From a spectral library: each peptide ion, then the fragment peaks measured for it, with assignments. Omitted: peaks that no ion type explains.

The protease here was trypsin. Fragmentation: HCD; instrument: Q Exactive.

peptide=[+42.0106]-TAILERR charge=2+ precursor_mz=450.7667
74.061[18] imm. T,
84.045[4] imm. E-H2O,
86.097[100] imm. L/I,
112.087[12] imm. R-NH3,
116.071[8] a1,
144.066[8] b1,
175.119[37] y1,
197.092[25] b2-H2O,
215.102[3] b2,
287.177[5] y4 2+,
300.192[7] a3,
314.192[4] y2-NH3,
328.186[10] b3,
331.219[8] y2,
343.719[6] y5 2+,
379.237[11] y6 2+,
441.760[3] prec-H2O 2+,
443.235[9] y3-NH3,
460.259[5] y3,
556.320[26] y4-NH3,
573.345[6] y4,
669.404[7] y5-NH3,
740.440[4] y6-NH3
Certainty: very strong, 99%

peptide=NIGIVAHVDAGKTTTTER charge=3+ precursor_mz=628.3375
143.118[8] internal-IG-CO,
171.113[13] internal-IG,
175.119[18] y1,
200.139[100] a2,
209.103[22] internal-AH,
228.134[28] b2,
237.135[8] internal-HV,
270.181[9] internal-GIV,
285.156[15] b3,
308.172[17] internal-VAH,
607.304[13] y5,
658.328[39] y12 2+,
693.853[18] y13 2+,
708.355[13] y6,
743.386[12] y14 2+,
743.887[14] y14 2+ isotope,
828.437[23] y16 2+,
893.471[14] y8,
964.514[25] y9,
1079.533[49] y10,
1178.604[35] y11,
1315.661[20] y12
Certainty: very strong, 99%